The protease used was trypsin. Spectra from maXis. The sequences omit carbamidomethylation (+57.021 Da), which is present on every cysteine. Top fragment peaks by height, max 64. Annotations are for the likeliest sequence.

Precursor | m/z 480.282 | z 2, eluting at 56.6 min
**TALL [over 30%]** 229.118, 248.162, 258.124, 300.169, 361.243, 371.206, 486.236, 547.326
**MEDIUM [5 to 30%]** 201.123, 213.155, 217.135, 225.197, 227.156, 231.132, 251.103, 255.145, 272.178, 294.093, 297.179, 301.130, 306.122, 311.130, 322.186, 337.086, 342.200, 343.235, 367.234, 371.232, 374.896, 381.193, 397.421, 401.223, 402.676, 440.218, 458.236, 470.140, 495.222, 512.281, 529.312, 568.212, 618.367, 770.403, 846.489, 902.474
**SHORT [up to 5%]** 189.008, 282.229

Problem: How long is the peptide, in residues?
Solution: It has 8 residues.

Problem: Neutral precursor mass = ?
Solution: Neutral mass: 958.549 Da; formula: (m/z − 1.00728) × 2.

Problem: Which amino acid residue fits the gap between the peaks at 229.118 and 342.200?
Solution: Gap 113.082: leucine or isoleucine (L/I), residue mass 113.084.

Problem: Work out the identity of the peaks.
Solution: 248.162 = y2, 361.243 = y3, 547.326 = y4, 618.367 = y5, 229.118 = b2, 342.200 = b3, 231.132 = y2-17, 343.235 = y3-18, 529.312 = y4-18, 201.123 = a2, 371.206 = int. LAW, 486.236 = int. DLAW

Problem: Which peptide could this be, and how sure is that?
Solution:
1. LDLAWLTK	confident

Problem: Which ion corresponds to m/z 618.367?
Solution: The m/z 618.367 peak is y5, meaning the last 5 residues (AWLTK), charge 1+.

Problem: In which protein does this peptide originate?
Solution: Alpha/beta-Hydrolases superfamily protein (MHK10.17, F4IN30), residues 99 to 106 (other genes whose proteins hold it: 1).

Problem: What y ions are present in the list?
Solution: y2, y3, y4 and y5.

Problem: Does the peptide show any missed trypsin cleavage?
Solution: The peptide contains none.